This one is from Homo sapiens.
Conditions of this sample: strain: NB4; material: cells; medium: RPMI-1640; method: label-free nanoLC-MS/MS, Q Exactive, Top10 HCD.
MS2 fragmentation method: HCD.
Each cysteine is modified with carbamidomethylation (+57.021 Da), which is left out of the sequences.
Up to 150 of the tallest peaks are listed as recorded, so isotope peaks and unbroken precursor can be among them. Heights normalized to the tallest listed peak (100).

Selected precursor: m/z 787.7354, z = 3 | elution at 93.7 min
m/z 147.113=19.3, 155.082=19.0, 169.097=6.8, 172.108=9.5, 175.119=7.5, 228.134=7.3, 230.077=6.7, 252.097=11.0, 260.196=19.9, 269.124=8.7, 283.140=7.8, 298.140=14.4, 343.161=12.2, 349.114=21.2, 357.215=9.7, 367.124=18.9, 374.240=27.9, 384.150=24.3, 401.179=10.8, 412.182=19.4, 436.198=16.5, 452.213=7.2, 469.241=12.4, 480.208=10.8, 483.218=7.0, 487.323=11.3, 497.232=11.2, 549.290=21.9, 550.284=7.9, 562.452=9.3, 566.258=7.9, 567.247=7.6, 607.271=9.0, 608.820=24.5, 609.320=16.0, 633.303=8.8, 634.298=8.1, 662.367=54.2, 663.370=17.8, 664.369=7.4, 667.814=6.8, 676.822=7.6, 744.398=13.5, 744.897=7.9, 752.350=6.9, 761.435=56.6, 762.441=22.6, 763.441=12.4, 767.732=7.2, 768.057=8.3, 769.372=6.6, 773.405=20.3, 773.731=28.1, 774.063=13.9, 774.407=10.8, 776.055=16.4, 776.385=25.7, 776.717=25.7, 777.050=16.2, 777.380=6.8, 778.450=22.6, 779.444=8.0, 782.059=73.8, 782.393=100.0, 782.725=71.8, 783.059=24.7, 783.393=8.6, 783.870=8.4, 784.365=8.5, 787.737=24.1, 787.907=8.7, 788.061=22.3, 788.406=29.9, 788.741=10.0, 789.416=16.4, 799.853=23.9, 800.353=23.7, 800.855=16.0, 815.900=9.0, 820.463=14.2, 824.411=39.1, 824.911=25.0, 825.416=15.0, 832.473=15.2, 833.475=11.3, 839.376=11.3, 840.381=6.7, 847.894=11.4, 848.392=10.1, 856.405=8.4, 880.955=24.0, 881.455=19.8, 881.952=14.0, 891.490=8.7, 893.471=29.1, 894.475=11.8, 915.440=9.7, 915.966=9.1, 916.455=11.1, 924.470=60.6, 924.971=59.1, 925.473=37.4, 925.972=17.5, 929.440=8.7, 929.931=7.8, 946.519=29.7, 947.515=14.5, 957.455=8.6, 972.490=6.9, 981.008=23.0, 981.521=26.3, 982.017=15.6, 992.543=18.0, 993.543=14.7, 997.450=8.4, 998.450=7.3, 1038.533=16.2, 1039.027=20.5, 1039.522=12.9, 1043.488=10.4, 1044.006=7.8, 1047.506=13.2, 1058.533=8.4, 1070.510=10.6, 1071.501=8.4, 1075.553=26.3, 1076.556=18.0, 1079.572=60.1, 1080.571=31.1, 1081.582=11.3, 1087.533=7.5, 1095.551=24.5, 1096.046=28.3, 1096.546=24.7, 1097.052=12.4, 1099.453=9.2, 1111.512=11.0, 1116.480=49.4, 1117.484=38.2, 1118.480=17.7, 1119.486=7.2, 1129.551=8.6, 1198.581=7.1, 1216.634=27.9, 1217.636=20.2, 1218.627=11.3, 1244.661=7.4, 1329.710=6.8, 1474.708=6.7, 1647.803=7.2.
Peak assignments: 147.11 [y1+], 260.20 [y2+], 374.24 [y3+], 487.32 [y4+], 778.45 [y6+], 893.47 [y7+], 992.54 [y8+], 1079.57 [y9+], 1216.63 [y10+], 608.82 [y10++], 1329.71 [y11+], 744.40 [y13++], 1647.80 [y14+], 824.41 [y14++], 880.96 [y15++], 924.47 [y16++], 981.01 [y17++], 1038.53 [y18++], 1095.55 [y19++], 172.11 [b1+], 401.18 [b3+], 856.41 [b15++], 357.22 [y3-NH3+], 815.90 [y14-NH3++], 915.97 [y16-NH3++], 972.49 [y17-NH3++], 269.12 [b2-NH3+], 384.15 [b3-NH3+], 497.23 [b4-NH3+], 633.30 [b11-NH3++], 676.82 [b12-NH3++], 783.87 [b14-NH3++], 847.89 [b15-NH3++], 782.06 [p-NH3+++], 787.74 [p+++], 228.13 [internal LN], 230.08 [internal ND], 343.16 [internal NDL], 609.32 [y10++ M+1], 744.90 [y13++ M+1], 782.39 [p-NH3+++ M+1], 782.73 [p-NH3+++ M+2], 783.06 [p-NH3+++ M+3], 784.37 [b14-NH3++ M+1], 824.91 [y14++ M+1], 825.42 [y14++ M+2], 848.39 [b15-NH3++ M+1], 881.46 [y15++ M+1], 881.95 [y15++ M+2], 894.48 [y7+ M+1], 924.97 [y16++ M+1], 925.47 [y16++ M+2], 925.97 [y16++ M+3], 993.54 [y8+ M+1], 1039.03 [y18++ M+1], 1039.52 [y18++ M+2], 1080.57 [y9+ M+1], 1081.58 [y9+ M+2], 1096.05 [y19++ M+1], 1096.55 [y19++ M+2], 1097.05 [y19++ M+3], 1217.64 [y10+ M+1]
Shortlist:
1. (carb)-KNDLSICGTLHSVDQYLNIK 99%
Calculated mass: 2360.1794 Da; Error: +2.1 ppm; Explained intensity: 51%; Species: Homo sapiens; Measured neutral mass: 2360.184 Da; Order taken from the database: G8-T9
Another precursor seems to contribute: FPVFNM(ox)SYNPAENAVLLCTR (3+, m/z 787.04): 175.12 [y1+], 436.20 [y3+], 662.37 [y5+], 761.44 [y6+], 832.47 [y7+], 839.38 [b7+], 946.52 [y8+], 1075.55 [y9+], 1116.48 [b9+]